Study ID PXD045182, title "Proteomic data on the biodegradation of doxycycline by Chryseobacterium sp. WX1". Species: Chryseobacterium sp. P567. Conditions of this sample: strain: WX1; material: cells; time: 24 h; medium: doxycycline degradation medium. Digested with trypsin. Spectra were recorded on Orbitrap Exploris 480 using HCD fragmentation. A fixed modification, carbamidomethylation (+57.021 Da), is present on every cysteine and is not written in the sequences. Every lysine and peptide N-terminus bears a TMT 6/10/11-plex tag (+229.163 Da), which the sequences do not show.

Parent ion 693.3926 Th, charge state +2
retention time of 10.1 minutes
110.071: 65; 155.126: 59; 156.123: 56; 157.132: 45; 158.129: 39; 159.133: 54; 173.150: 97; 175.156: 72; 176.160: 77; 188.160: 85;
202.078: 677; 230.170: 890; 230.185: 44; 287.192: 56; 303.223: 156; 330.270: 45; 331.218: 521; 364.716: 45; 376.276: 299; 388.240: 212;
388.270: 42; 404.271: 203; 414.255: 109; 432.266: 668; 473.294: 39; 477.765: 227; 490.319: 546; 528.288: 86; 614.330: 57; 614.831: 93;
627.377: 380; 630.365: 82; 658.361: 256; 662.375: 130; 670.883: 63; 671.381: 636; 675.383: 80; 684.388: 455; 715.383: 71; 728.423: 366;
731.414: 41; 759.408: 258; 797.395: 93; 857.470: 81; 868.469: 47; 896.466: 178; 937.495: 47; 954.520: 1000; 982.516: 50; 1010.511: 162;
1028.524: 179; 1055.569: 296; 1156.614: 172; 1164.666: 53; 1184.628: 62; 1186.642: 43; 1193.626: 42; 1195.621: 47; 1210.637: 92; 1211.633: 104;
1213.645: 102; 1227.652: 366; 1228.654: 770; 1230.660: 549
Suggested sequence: TTPETHNK (prob. 99%)
Molecular formula: C54[13C]8H102N14[15N]2O19
Calculated mass: 1384.7716 Da
Precursor error: -0.7 ppm
Explained intensity: 58%
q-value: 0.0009
Measured neutral mass: 1384.771 Da
Specificity: one end was not made by the enzyme
Annotation: 954.520 y6; 230.170 whole tag; 432.266 b2; 490.319 y2; 331.218 b1; 684.388 prec-H2O²⁺; 627.377 y3; 728.423 y4; 376.276 y1; 1055.569 y7; 759.408 b5; 658.361 b4; 477.765 y6²⁺; 404.271 a2; 896.466 b6; 1010.511 b7; 303.223 a1; 414.255 b2-H2O; 528.288 y7²⁺; 630.365 a4; 857.470 y5; 110.071 immonium H; 982.516 a7; 868.469 a6; 937.495 y6-NH3; 364.716 y4²⁺; 731.414 a5; 473.294 y2-NH3